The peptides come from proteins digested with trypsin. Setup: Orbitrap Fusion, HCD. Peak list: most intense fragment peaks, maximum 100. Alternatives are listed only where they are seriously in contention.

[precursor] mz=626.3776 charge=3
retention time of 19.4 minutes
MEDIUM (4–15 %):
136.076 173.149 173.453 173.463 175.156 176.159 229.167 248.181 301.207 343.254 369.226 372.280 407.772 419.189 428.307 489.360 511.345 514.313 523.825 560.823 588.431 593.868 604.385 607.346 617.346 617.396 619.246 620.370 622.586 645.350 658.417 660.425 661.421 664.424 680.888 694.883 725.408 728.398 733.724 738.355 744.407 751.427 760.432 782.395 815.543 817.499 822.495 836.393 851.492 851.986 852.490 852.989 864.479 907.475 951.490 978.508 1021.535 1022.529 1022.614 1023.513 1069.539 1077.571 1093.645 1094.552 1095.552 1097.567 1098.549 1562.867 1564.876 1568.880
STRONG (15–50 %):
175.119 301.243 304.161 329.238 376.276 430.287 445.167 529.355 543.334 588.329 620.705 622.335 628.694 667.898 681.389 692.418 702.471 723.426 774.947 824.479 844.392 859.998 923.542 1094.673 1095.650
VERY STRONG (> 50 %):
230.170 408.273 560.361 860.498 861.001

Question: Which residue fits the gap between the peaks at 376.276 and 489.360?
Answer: With a residue mass of 113.084, leucine or isoleucine (L/I) matches the gap of 113.084.

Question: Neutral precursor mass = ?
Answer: With 1.00728 as the proton mass, (m/z − 1.00728) × 3 = 1876.111 Da.

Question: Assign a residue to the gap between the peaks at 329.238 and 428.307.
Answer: Delta = 99.069; match: valine (V) (residue mass 99.068).

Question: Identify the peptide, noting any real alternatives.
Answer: [TMT6plex]-VVDC[Carbamidomethyl]K[TMT6plex]DNVIK[TMT6plex], probability 99%

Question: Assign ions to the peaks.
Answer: 230.17 tag ion; 301.24 a1+; 329.24 b1+; 376.28 y1+; 428.31 b2+; 489.36 y2+; 543.33 b3+; 588.33 b6++; 588.43 y3+; 620.37 parent-H2O+++; 620.71 parent-NH3+++; 645.35 b7++; 667.90 y7++; 694.88 b8++; 702.47 y4+; 725.41 y8++; 751.43 b9++; 774.95 y9++; 817.50 y5+

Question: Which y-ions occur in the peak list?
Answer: y1, y2, y3, y4, y5, y7, y8 and y9.

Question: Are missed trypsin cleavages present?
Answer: Missed cleavage count: 1; located after K5.

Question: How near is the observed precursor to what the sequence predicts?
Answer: The calculated m/z comes out at 626.3760, for an error of +2.6 ppm.

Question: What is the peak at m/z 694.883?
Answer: m/z 694.883 is labelled b8++, which refers to the first 8 residues (VVDCKDNV), charge 2+.